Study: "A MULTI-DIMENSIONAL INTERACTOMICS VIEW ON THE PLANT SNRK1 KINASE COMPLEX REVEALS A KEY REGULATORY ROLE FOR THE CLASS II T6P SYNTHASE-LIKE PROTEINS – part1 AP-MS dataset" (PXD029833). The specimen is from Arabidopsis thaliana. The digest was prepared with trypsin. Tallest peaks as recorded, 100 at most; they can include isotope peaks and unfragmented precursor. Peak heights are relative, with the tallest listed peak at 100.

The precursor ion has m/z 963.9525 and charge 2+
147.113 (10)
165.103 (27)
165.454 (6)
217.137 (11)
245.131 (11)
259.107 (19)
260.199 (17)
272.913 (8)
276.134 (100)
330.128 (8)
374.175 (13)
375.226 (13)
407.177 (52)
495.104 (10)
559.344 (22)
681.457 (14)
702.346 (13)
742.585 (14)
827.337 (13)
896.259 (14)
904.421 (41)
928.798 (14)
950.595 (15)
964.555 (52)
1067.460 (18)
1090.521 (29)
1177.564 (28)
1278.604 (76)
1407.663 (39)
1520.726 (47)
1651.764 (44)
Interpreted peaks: 276.134 [b2] | 1278.604 [y12] | 407.177 [b3] | 1520.726 [y14] | 1651.764 [y15] | 904.421 [y8] | 1407.663 [y13] | 1090.521 [y10] | 1177.564 [y11] | 559.344 [y5] | 259.107 [b2-NH3] | 260.199 [y2] | 375.226 [y3] | 374.175 [internal MLE] | 245.131 [internal ML] | 217.137 [internal ML-CO] | 147.113 [y1] | 330.128 [internal VDD]
ID: FQMLETSSVDDDLADLK, probability 0.99
Modified residues: none
Formula: C82H131N19O32S
Calculated monoisotopic mass: 1925.8928 Da
Mass error: -1.2 ppm
Matched intensity: 73%
Backbone bonds with an ion: 11 of 16
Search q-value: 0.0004
Measured neutral mass: 1925.890 Da
Order not shown by the fragments: F1-Q2, S8-V9, L13-A14